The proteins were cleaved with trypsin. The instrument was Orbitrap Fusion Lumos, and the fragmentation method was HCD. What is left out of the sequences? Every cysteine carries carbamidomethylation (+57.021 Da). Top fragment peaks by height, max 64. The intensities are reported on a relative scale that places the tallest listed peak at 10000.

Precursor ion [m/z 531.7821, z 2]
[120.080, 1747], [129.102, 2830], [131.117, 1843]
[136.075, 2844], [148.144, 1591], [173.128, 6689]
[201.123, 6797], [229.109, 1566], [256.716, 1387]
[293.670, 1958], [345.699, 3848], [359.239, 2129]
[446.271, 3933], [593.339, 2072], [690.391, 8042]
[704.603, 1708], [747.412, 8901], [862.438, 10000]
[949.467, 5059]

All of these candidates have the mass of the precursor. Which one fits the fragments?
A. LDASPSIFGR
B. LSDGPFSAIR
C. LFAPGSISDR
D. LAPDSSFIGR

B, that is, LSDGPFSAIR.

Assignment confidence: 0.99
Peaks accounted for:
y8: 862.438
y7: 747.412
y6: 690.391
b2: 201.123
a2: 173.128
y9: 949.467
y4: 446.271
y6++: 345.699
y3: 359.239
y5: 593.339
F immonium: 120.080